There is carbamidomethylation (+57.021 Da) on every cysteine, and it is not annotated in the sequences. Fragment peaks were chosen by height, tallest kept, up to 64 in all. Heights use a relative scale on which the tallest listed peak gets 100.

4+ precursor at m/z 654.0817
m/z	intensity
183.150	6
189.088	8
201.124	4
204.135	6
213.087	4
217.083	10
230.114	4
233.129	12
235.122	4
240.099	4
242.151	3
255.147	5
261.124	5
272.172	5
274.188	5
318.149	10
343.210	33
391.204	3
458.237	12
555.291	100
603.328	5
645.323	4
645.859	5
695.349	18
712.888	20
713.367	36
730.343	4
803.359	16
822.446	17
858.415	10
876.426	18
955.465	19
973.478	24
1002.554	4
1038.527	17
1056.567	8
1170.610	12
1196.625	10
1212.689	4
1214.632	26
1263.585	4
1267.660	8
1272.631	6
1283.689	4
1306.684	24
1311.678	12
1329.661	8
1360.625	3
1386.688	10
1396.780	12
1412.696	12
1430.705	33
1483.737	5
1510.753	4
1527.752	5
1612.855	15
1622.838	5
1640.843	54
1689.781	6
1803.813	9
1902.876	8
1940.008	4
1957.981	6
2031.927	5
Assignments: 272.172 y2 +PR, 343.210 y3 +A, 458.237 y4 +D, 555.291 y5 +P, 713.367 y7 +GT, 876.426 y8 +Y, 973.478 y9 +P, 217.083 b2 +TD, 1038.527 b10, 1272.631 b12 +PH, 1329.661 b13 +G, 1430.705 b14 +T, 1527.752 b15 +P, 1640.843 b16 +L, 1957.981 b19 +PYG, 255.147 y2-NH3, 695.349 y7-H2O, 858.415 y8-H2O, 955.465 y9-H2O, 1412.696 b14-H2O, 1622.838 b16-H2O, 189.088 a2, 1612.855 a16, 213.087 internal DP, 233.129 internal PY-CO, 235.122 internal PH, 261.124 internal PY, 318.149 internal PYG, 603.328 internal PHGTPL
Assignment: TDPDTRPAALPHGTPLPYGTPDAPR
Confidence: 0.99
Alternative assignments: nothing close
Calculated monoisotopic mass: 2612.2983 Da; Precursor mass error: -0.2 ppm; Share of listed intensity explained: 64%; Bond coverage: 14 of 24; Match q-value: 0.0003; Organism: Streptomyces rimosus; Observed mass: 2612.298 Da; Order not fixed by the main ion series: T1-D2, P3-L10, P11-H12, P24-R25

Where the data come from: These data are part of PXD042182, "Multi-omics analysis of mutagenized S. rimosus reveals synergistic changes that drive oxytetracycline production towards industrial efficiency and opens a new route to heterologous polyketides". This one is from Streptomyces rimosus subsp. rimosus. Sample conditions: material: cells. Proteins were digested with trypsin. Run on Q Exactive HF. Multiply charged fragments may be listed at their singly charged m/z, since the data were charge-deconvoluted.